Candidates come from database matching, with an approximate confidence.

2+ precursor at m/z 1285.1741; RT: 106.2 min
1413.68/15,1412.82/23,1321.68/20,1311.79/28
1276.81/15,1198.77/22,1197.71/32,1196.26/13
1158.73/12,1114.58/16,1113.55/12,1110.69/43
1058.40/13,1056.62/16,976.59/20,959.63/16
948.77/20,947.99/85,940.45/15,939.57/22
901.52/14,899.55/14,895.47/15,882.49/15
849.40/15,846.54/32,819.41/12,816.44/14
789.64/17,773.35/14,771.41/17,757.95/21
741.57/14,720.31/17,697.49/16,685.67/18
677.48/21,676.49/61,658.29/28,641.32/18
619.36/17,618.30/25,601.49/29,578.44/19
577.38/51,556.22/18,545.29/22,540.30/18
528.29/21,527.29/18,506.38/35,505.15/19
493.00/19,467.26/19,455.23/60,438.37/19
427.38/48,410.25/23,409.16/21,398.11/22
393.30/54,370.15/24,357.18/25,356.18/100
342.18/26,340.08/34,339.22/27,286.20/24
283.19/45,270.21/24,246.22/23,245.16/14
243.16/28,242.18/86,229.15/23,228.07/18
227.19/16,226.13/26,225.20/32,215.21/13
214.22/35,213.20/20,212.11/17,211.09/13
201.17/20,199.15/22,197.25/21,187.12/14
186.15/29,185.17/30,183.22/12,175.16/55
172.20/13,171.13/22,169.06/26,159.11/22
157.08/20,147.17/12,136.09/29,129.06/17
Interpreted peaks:
mz,ion
175.16,y1 +R
246.22,y2 +A
393.30,y3 +F
506.38,y4 +L
577.38,y5 +A
676.49,y6 +V
789.64,y7 +I
846.54,y8 +G
1110.69,y10 +YT
1197.71,y11 +S
1311.79,y12 +N
1412.82,y13 +T
899.55,y17^2
947.99,y18^2 +P
976.59,y19^2 +G
242.18,b2 +LQ
356.18,b3 +N
455.23,b4 +V
618.30,b5 +Y
229.15,y2-NH3
225.20,b2-NH3
339.22,b3-NH3
438.37,b4-NH3
658.29,b6-NH3
214.22,a2
136.09,immonium Y
357.18,b3 M+1
578.44,y5 M+1
677.48,y6 M+1
1198.77,y11 M+1
1413.68,y13 M+1
ID: LQNVYGPGQSLTNSYTGIVALFAR
Match confidence: 0.99
PTMs: none | Formula: C116H181N31O35 | Matched intensity: 46% | Bond coverage: 18 of 23 | Precursor neutral mass: 2568.334 Da | Order not fixed by the main ion series: L1-Q2, G8-L11, Y15-T16

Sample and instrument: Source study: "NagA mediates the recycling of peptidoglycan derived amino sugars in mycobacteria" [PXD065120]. organism=Mycolicibacterium smegmatis. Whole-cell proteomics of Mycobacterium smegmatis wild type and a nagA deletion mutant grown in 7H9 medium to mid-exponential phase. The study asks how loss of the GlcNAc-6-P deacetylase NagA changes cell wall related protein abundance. Sample conditions: material: whole cells; medium: Middlebrook 7H9; time: mid-exponential phase (OD600 0.8); genotype: wild type. Enzyme used for proteolysis: trypsin. The experiment used Orbitrap Fusion as its mass spectrometer. Expect fragment mass errors of up to 0.5 m/z.